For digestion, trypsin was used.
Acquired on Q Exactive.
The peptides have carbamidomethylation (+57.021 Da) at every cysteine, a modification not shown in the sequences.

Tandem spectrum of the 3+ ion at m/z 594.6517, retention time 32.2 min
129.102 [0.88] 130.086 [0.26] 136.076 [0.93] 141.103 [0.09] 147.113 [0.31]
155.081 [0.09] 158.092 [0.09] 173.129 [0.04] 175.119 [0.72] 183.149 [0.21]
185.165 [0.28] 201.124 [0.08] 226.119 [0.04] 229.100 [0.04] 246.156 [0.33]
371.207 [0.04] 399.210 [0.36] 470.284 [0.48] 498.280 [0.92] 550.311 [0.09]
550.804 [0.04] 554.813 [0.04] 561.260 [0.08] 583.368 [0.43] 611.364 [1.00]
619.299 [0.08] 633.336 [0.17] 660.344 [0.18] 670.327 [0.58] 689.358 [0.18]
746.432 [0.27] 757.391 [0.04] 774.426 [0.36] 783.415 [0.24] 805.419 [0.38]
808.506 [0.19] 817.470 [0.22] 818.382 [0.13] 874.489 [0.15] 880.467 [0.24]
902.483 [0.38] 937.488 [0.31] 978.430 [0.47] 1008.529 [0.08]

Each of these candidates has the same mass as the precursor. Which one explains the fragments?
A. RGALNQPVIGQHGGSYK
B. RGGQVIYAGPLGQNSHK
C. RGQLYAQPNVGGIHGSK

Option B, RGGQVIYAGPLGQNSHK.

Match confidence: high
Identified fragments:
- 129.102: y1-H2O
- 130.086: y1-NH3
- 136.076: immonium Y
- 147.113: y1
- 155.081: internal GP
- 226.119: internal AGP
- 371.207: y3
- 399.210: b4
- 470.284: a5
- 498.280: b5
- 583.368: a6
- 611.364: b6
- 670.327: y6
- 746.432: a7
- 757.391: b7-NH3
- 774.426: b7
- 783.415: y7
- 874.489: a9
- 880.467: y8
- 902.483: b9
- 937.488: y9
- 1008.529: y10